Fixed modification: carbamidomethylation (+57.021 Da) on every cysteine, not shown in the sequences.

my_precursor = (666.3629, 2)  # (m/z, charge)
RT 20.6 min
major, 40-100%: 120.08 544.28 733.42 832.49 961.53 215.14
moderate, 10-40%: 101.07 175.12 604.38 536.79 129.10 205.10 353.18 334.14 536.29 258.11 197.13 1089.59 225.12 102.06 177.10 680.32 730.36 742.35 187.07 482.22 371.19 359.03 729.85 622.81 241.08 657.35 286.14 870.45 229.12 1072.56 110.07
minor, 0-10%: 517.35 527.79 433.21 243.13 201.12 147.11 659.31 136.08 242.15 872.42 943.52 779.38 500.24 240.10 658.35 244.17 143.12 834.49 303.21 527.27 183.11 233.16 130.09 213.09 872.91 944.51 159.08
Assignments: 175.12 [y1 +R], 303.21 [y2 +K], 517.35 [y4 +TL], 604.38 [y5 +S], 733.42 [y6 +E], 832.49 [y7 +V], 961.53 [y8 +E], 1089.59 [y9 +Q], 243.13 [b2 +EL], 371.19 [b3 +Q], 500.24 [b4 +E], 943.52 [y8-H2O], 944.51 [y8-NH3], 1072.56 [y9-NH3], 536.29 [y9-H2O++], 536.79 [y9-NH3++], 225.12 [b2-H2O], 353.18 [b3-H2O], 482.22 [b4-H2O], 102.06 [a1], 215.14 [a2], 657.35 [precursor-H2O++], 201.12 [EV-CO internal], 229.12 [EV internal], 240.10 [QE-H2O internal], 242.15 [LQ internal], 258.11 [QE internal], 101.07 [imm Q]
Best match: ELQEVESTLKR, probability 0.99
PTMs: none
Mass error: +1.5 ppm
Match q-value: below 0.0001
Protein: Neugrin (NGRN, Q9NPE2)
Residues: 49-59
Organism: Homo sapiens
Stretches of unproven order: E1-L2, T8-L9

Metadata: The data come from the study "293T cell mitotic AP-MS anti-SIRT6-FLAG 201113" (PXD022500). Species sampled: Homo sapiens. enzyme=trypsin. How were the spectra acquired? On Q Exactive HF, using HCD.